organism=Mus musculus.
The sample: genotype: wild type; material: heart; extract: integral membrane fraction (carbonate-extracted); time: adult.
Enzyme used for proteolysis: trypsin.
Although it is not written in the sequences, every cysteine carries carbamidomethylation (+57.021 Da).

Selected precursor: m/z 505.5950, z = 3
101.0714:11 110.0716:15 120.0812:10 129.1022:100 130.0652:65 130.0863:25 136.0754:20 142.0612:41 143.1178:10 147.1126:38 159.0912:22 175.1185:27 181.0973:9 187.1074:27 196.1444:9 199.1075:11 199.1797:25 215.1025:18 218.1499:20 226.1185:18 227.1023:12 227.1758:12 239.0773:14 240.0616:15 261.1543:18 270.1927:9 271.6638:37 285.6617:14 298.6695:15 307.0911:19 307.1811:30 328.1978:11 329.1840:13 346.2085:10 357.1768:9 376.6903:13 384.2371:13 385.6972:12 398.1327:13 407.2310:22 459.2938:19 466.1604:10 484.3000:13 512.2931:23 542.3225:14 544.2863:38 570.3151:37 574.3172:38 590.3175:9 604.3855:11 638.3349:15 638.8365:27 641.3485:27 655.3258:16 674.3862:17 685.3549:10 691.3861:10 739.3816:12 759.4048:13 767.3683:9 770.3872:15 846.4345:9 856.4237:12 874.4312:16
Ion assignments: 147.1126 = y1 | 218.1499 = y2 | 346.2085 = y3 | 459.2938 = y4 | 574.3172 = y5 | 759.4048 = y7 | 874.4312 = y8 | 270.1927 = b2 | 384.2371 = b3 | 570.3151 = b4 | 285.6617 = b4++ | 641.3485 = b5 | 129.1022 = y1-H2O | 130.0863 = y1-NH3 | 328.1978 = y3-H2O | 329.1840 = y3-NH3 | 685.3549 = y6-NH3 | 856.4237 = y8-H2O | 542.3225 = a4 | 357.1768 = int QDL | 101.0714 = immonium Q | 159.0912 = immonium W
Peptide call: LRNWAS(+27.99)GQDLQAK
ID confidence: 90%
Molecular formula: C65H103N21O21 | Precursor error: -0.4 ppm | Matched intensity: 38% | Cleavages seen: 10 of 12 | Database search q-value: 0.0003 | Species: Mus musculus | Order not shown by the fragments: L1-R2, G7-Q8